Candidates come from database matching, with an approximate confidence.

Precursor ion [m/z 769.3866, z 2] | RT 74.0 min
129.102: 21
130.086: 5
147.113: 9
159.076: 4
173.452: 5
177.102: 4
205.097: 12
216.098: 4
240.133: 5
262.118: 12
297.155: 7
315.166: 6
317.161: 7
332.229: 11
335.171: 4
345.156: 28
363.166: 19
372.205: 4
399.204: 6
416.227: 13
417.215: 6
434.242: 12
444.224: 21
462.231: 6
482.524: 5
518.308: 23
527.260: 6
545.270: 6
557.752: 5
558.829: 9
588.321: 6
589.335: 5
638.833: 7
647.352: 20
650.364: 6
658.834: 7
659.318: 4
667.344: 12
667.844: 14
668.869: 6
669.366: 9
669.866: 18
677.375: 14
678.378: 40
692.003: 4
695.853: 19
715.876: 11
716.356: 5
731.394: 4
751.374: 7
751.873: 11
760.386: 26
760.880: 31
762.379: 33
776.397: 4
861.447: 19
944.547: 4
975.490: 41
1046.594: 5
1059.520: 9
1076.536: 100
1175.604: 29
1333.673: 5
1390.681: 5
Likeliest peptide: FGGTVTNVDEWGKK (prob. 0.99)
Modifications: none
Explained intensity: 72%
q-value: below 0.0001
Order taken from the database: G12-K13
Peak annotations:
| m/z | ion |
|---|---|
| 1076.536 | y9 |
| 975.490 | y8 |
| 762.379 | y6 |
| 760.880 | parent-NH3++ |
| 1175.604 | y10 |
| 345.156 | b4-H2O |
| 760.386 | parent-H2O++ |
| 518.308 | y4 |
| 444.224 | b5-H2O |
| 129.102 | y1-H2O |
| 647.352 | y5 |
| 363.166 | b4 |
| 861.447 | y7 |
| 695.853 | y13++ |
| 667.844 | y12++ isotope |
| 262.118 | b3 |
| 205.097 | b2 |
| 434.242 | a5 |
| 667.344 | y12++ |
| 332.229 | y3 |
| 147.113 | y1 |
| 1059.520 | y9-NH3 |
| 658.834 | y12-NH3++ |
| 297.155 | int(VTN-H2O) |
| 638.833 | y11++ |
| 545.270 | b6-H2O |
| 315.166 | int(VTN) |
| 462.231 | b5 |
| 130.086 | y1-NH3 |
| 1333.673 | y12 |
| 159.076 | int(GT) |
| 177.102 | a2 |
| 659.318 | b7-H2O |
| 372.205 | int(WGK) |
| 216.098 | int(TN) |
| 776.397 | b8 |
| 335.171 | a4 |

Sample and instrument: Sample details: material: cell lysate; treatment: vehicle (DMSO); time: 4 h. Digestion of the proteins employed trypsin. Instrument = Orbitrap Fusion.